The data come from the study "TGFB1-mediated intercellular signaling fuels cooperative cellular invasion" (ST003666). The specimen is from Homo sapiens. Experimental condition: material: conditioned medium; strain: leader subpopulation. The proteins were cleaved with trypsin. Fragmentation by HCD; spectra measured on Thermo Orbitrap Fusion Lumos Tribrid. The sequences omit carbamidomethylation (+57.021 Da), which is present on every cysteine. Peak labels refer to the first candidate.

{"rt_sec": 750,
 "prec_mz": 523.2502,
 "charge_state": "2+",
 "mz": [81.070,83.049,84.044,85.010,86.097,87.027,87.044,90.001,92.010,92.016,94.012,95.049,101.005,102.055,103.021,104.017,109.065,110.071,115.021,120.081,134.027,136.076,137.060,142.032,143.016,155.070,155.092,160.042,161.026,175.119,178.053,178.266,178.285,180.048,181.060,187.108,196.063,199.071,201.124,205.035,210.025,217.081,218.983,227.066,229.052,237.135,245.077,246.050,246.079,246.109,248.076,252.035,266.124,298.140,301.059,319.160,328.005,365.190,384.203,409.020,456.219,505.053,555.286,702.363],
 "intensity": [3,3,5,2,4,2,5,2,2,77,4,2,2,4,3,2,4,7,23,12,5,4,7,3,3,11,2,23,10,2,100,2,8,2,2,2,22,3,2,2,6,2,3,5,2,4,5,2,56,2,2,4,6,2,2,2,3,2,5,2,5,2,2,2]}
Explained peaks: y3 +QTA (319.16), y4 +H (456.22), y5 +V (555.29), y6 +F (702.36), b2 +ED (245.08), b2-H2O (227.07), a1 (102.06), a2 (217.08), imm(E-H2O) (84.04), imm(H) (110.07), imm(F) (120.08)
Assignment: EDVFVHQTA (0.80)